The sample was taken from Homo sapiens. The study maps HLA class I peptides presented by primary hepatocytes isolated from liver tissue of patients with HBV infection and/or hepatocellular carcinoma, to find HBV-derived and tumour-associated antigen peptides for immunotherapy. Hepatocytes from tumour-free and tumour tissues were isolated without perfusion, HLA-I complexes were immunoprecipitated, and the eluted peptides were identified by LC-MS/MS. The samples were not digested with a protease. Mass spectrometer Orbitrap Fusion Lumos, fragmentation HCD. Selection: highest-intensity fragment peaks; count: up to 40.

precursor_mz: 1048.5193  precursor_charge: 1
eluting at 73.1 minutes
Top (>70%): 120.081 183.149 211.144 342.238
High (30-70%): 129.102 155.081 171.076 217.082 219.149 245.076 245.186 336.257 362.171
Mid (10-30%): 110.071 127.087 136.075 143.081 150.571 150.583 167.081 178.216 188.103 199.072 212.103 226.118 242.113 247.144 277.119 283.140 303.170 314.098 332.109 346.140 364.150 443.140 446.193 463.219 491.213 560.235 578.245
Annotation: 342.238 y3; 120.081 Imm-F; 362.171 b3; 245.186 y2; 219.149 a2; 247.144 b2; 314.098 int. DES-H2O; 332.109 int. DES; 491.213 b4; 463.219 a4; 560.235 b5-H2O; 578.245 b5
Leading candidate: FVDESEPLL (secure)
PTMs: none | Elemental formula: C48H73N9O17 | Calculated monoisotopic mass: 1047.5124 Da | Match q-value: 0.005 | Source protein: Tumor necrosis factor receptor superfamily member 21 (TNFRSF21, O75509) | Organism: Homo sapiens | Neutral mass: 1047.512 Da | Order not fixed by the main ion series: F1-V2